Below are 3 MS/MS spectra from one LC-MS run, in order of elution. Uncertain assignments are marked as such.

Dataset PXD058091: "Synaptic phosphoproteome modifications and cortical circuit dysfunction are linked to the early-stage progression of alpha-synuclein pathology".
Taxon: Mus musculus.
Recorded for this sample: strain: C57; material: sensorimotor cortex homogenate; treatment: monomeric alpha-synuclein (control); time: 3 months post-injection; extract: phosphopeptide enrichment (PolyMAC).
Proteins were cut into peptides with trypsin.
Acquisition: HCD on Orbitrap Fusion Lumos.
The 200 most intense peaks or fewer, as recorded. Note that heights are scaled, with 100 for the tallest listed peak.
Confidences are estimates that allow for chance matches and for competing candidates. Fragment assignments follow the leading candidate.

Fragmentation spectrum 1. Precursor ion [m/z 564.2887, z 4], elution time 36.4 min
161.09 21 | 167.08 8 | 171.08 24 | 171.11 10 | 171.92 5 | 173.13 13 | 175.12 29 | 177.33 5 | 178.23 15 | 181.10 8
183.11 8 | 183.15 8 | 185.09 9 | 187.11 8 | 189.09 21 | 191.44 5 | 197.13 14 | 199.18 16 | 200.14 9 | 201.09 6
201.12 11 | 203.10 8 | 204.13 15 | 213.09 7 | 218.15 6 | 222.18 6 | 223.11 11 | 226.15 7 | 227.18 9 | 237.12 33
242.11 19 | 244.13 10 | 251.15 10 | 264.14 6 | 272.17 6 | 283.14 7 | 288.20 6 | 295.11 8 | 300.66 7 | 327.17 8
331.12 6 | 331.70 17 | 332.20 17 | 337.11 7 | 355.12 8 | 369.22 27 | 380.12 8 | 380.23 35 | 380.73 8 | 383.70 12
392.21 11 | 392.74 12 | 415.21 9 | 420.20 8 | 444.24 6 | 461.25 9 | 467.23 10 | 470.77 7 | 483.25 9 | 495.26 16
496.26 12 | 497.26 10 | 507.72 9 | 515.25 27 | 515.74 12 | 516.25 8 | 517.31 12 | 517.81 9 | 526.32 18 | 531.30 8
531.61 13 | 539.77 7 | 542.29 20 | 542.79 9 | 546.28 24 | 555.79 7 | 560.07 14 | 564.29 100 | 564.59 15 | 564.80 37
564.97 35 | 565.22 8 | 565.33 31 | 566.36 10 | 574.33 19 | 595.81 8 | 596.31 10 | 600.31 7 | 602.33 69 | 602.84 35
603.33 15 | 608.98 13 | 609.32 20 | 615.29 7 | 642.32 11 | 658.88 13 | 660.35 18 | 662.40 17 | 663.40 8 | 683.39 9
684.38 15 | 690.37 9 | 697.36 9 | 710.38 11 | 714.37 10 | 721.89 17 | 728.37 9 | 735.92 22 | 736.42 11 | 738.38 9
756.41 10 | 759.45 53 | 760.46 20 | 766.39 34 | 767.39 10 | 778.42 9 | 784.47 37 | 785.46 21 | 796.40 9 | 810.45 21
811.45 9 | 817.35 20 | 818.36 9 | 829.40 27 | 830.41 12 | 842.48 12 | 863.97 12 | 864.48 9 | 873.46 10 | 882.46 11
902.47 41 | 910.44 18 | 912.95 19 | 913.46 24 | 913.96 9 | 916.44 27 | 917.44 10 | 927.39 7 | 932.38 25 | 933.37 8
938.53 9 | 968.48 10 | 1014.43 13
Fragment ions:
  175.12 y1 +R
  272.17 y2 +P
  369.22 y3 +P
  662.40 y6 +PPV
  331.70 y6^2
  759.45 y7 +P
  380.23 y7^2
  912.95 y15^2
  608.98 y15^3
  189.09 b2 +ST
  842.48 y8-H3PO4
  863.97 y15-H3PO4^2
  171.08 b2-H2O
  242.11 b3-H2O
  161.09 a2
  564.29 p^4
  244.13 int TAA
  380.73 y7^2 isotope
  663.40 y6 isotope
  760.46 y7 isotope
  913.46 y15^2 isotope
  913.96 y15^2 2nd isotope
Proposed sequence: STAAVSYTNYKKT(+79.97)PPPVPPR - speculative; else STAAVS(+79.97)YTNYKKTPPPVPPR - speculative; else STAAVSYT(+79.97)NYKKTPPPVPPR - speculative; else STAAVSY(+79.97)TNYKKTPPPVPPR - speculative
Too few site-determining ions to place the modification firmly.
Observed mass: 2253.126 Da
Probable co-eluting peptide: QVRPVTEKLPANHPLLTGQR, charge 4, m/z 564.33; its peaks: y4 461.25, y5 574.33, y7 784.47, b7 810.45

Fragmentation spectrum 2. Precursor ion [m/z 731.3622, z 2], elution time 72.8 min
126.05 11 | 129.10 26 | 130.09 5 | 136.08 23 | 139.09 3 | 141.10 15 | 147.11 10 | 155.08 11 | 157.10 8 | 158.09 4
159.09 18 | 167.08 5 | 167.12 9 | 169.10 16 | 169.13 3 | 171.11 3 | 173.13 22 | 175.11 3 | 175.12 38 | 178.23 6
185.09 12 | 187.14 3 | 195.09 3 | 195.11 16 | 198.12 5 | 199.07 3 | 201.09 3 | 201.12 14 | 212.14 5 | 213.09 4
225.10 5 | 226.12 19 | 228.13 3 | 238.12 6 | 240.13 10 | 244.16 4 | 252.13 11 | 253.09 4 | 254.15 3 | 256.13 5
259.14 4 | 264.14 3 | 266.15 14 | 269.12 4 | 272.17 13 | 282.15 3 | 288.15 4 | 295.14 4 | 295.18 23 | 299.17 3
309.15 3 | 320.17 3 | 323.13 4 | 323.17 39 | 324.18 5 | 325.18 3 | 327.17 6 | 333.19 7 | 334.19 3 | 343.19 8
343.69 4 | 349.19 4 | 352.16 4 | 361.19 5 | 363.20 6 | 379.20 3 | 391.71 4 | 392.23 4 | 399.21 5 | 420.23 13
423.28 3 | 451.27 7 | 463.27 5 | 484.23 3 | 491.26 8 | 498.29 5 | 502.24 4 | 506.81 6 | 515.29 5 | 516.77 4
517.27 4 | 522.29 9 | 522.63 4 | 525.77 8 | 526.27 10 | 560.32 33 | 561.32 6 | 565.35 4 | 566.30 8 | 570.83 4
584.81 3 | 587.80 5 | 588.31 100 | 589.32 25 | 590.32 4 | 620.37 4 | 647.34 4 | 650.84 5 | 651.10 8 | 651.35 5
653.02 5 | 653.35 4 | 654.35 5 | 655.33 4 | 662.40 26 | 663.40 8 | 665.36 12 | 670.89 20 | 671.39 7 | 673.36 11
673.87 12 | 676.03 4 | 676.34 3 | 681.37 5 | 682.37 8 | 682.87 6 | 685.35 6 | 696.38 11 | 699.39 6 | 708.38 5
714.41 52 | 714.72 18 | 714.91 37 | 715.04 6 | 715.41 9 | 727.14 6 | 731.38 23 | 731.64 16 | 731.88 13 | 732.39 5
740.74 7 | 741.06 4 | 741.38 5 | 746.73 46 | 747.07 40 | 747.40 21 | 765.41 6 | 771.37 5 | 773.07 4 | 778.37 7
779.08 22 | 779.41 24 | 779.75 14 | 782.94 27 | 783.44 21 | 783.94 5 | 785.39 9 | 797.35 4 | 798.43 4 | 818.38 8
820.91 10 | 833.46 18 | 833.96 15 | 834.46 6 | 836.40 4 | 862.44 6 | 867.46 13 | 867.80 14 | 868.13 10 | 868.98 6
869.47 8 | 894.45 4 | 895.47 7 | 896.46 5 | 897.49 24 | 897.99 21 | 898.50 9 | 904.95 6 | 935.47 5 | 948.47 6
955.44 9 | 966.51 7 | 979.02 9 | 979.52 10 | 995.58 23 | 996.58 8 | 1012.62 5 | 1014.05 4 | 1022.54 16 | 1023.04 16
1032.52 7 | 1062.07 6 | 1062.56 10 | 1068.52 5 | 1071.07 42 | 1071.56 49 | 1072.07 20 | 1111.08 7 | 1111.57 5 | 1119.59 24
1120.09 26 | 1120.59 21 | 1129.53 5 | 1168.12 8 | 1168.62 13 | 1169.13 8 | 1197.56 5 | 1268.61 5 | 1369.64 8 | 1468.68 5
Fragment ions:
  147.11 y1 +K
  333.19 y2 +W
  797.35 y6
  201.12 b2 +LS
  451.27 b4 +IH
  566.30 b5 +D
  665.36 b6 +V
  1129.53 b10
  129.10 y1-H2O
  130.09 y1-NH3
  515.29 y4-H3PO4
  699.39 y6-H3PO4
  525.77 y9-H3PO4^2
  647.34 b6-H2O
  173.13 a2
  682.37 p-H3PO4^2
  159.09 W immonium
  526.27 y9-H3PO4^2 isotope
  682.87 p-H3PO4^2 isotope
Proposed sequence: LSIHDVPSS(+79.97)LWK - tentative; else LSIHDVPS(+79.97)SLWK - tentative
Too few site-determining ions to place the modification firmly.
Protein's organism: Mus musculus
Observed mass: 1460.710 Da

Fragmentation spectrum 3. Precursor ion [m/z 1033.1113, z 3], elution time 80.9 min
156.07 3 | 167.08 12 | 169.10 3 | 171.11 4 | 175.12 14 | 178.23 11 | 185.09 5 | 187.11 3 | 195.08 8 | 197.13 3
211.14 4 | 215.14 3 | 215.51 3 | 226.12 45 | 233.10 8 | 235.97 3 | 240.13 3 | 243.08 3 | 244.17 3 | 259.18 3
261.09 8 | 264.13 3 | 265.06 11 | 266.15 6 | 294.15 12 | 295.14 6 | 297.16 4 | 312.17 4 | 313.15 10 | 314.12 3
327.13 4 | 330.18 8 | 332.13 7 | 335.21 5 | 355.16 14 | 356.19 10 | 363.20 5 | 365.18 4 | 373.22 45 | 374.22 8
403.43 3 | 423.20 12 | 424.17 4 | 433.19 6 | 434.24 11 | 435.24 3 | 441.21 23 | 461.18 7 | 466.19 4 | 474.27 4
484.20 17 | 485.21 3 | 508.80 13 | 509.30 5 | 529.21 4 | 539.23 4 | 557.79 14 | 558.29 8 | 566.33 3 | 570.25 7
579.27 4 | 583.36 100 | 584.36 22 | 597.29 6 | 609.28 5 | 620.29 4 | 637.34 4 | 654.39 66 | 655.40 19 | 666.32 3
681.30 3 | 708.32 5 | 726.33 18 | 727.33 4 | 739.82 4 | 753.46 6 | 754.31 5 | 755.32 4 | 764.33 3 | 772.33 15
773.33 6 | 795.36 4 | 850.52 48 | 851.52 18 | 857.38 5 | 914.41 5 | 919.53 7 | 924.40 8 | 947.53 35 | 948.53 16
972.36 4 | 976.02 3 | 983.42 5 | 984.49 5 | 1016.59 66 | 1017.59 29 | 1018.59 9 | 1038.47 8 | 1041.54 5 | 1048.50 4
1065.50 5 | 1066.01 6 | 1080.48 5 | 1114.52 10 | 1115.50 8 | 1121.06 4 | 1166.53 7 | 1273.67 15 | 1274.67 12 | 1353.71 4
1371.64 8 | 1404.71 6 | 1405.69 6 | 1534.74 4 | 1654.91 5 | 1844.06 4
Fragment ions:
  175.12 y1 +R
  373.22 y3 +PT
  583.36 y5 +PL
  654.39 y6 +A
  753.46 y7 +V
  850.52 y8 +P
  557.79 y10^2 +PS(+79.97)
  261.09 b2 +EM
  332.13 b3 +A
  772.33 b7
  356.19 y3-NH3
  566.33 y5-NH3
  919.53 y9-H3PO4
  1016.59 y10-H3PO4
  508.80 y10-H3PO4^2
  1371.64 y13-H3PO4
  1114.52 y20-H3PO4^2
  243.08 b2-H2O
  314.12 b3-H2O
  539.23 b5-H2O
  233.10 a2
  169.10 int AP
  171.11 int VA
  197.13 int PV
  211.14 int PL
  226.12 int PQ
  265.06 int PS(+79.97)
  295.14 int PQS-H2O
  297.16 int APQ
  313.15 int PQS
  355.16 int PQE
  441.21 int PQSQ
  461.18 int PS(+79.97)PV
  484.20 int PQEE
  597.29 int PQEEL
  666.32 int PQSQPQ
  726.33 int PQEELE
  374.22 y3 isotope
  485.21 int PQEE isotope
  509.30 y10-H3PO4^2 isotope
  558.29 y10^2 isotope
  584.36 y5 isotope
  655.40 y6 isotope
  727.33 int PQEELE isotope
  851.52 y8 isotope
  1017.59 y10-H3PO4 isotope
  1018.59 y10-H3PO4 2nd isotope
Proposed sequence: EMAPQSQPQEELEMGS(+79.97)MPS(+79.97)PVAPLPTR - good
Explained intensity: 65%
Protein's organism: Mus musculus
Observed mass: 3096.312 Da